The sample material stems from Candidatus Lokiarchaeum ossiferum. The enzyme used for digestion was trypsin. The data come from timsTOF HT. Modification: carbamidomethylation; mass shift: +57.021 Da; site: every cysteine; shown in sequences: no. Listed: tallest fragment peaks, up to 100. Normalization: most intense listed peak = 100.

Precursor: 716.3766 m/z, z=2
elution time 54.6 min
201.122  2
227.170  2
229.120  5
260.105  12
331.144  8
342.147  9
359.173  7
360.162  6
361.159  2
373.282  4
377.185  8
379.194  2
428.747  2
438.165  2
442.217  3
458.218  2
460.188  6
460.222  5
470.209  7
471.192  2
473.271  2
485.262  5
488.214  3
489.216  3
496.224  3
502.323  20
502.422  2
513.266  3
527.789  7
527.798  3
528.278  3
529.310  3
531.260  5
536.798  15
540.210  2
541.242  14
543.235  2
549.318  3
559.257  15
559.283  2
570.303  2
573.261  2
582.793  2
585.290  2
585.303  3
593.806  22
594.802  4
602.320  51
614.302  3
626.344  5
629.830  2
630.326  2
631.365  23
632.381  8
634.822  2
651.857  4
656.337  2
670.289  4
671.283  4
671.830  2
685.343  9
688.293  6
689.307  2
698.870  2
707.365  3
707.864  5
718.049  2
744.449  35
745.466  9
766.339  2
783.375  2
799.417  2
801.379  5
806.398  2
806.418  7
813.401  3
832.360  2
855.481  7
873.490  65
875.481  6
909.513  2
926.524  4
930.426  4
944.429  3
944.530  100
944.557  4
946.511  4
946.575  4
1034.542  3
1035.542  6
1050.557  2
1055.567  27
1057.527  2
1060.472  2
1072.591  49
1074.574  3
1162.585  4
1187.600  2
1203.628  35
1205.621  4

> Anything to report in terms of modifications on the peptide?
Nope.

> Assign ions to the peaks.
a2 (201.12); b2 (229.12); int. MQ (260.11); int. MQA (331.14); b3-H2O (342.15); int. VMQ (359.17); b3 (360.16); y3 (373.28); int. MQAE (460.19); a4 (460.22); b4-H2O (470.21); b4-NH3 (471.19); int. LEEL (485.26); b4 (488.21); y4 (502.32); y9-H2O^2 (527.79); y9-NH3^2 (528.28); a5 (531.26); y9^2 (536.80); b5-H2O (541.24); b5 (559.26); y10-NH3^2 (593.81); y10^2 (602.32); y5 (631.37); y11^2 (651.86); b6-H2O (670.29); b6-NH3 (671.28); b6 (688.29); precursor-H2O^2 (707.37); precursor-NH3^2 (707.86); y6 (744.45); b7-H2O (783.38); b7 (801.38); y7-H2O (855.48); y7 (873.49); y8-H2O (926.52); b8 (930.43); y8 (944.53); y9-NH3 (1055.57); y9 (1072.59); y10 (1203.63)

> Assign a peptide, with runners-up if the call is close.
1. EVMQAELEELIK, 0.99